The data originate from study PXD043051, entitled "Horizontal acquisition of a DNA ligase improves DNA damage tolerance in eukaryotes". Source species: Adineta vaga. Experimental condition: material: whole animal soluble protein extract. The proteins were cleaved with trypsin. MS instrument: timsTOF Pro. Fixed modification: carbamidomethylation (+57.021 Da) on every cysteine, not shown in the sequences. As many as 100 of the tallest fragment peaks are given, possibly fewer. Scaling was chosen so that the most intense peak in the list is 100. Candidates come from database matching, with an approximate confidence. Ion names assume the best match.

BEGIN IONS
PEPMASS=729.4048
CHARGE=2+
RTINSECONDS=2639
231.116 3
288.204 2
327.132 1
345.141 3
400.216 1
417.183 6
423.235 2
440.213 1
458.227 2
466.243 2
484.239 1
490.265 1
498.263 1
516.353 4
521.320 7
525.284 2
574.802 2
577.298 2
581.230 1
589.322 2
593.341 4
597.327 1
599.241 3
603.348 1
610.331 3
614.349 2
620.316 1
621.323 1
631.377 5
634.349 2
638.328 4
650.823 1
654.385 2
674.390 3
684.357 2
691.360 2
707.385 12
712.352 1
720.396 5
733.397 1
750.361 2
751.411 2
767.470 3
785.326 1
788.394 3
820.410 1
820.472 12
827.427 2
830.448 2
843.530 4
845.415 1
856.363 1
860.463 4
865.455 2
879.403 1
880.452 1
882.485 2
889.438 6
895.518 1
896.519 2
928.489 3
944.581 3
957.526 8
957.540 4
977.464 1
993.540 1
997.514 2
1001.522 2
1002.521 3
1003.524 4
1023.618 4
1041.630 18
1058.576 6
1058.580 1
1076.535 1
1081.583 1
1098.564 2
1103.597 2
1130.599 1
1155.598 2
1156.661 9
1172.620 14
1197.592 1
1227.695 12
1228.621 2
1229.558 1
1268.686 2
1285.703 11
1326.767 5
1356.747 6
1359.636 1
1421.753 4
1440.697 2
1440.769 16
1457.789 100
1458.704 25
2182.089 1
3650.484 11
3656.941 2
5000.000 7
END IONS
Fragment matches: y4 at 516.353, y5 at 631.377, y7 at 843.530, y8 at 944.581, y9 at 1041.630, y9^2 at 521.320, y10 at 1156.661, y11 at 1227.695, y11^2 at 614.349, y12 at 1326.767, b2 at 231.116, b4 at 417.183, b8 at 827.427, y9-H2O at 1023.618, p-H2O^2 at 720.396
Candidate: MVADPTLVDKLQK [0.99]
Chemical formula: C64H112N16O20S
Calculated mass: 1456.7960 Da
Measured neutral mass: 1456.795 Da
Order taken from the database: L7-V8, K10-K13